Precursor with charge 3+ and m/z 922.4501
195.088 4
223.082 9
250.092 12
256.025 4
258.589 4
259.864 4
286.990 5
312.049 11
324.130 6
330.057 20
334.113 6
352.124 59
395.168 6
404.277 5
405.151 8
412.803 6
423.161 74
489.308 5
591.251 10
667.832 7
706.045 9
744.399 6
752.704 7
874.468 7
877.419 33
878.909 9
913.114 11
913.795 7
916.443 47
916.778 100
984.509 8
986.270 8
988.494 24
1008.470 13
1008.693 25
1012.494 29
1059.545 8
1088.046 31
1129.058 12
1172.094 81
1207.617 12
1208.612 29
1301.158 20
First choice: (+27.99)-HGEAPAPRPAPPQGGGGGSAGGLSQEELR
Reliability: 40%
Neutral mass: 2764.328 Da
What each peak is: 195.088 a2, 223.082 b2, 324.130 a3, 334.113 b3-18, 352.124 b3, 395.168 a4, 405.151 b4-18, 423.161 b4, 591.251 b6, 667.832 b13^2+, 874.468 y7, 877.419 y19^2+, 916.443 prec-18^3+, 916.778 prec-17^3+, 988.494 y9, 1012.494 b10, 1059.545 y10, 1088.046 y23^2+, 1172.094 y25^2+, 1207.617 y26^2+

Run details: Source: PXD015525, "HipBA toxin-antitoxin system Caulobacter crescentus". The sample comes from Caulobacter vibrioides NA1000. The study examines three hipBA toxin-antitoxin modules in Caulobacter crescentus and their role in antibiotic persistence and phosphorylation of aminoacyl-tRNA synthetases. These runs are an initial phosphoproteome of unstressed wild-type NA1000 in exponential growth, analysed as strong cation exchange fractions enriched for phosphopeptides. Sample details: strain: NA1000; material: cells; genotype: wild type; time: exponential phase; medium: PYE; extract: SCX fraction, IMAC phosphopeptide enrichment. Protease used: trypsin. The measurements used Q Exactive as the mass spectrometer and HCD for fragmentation.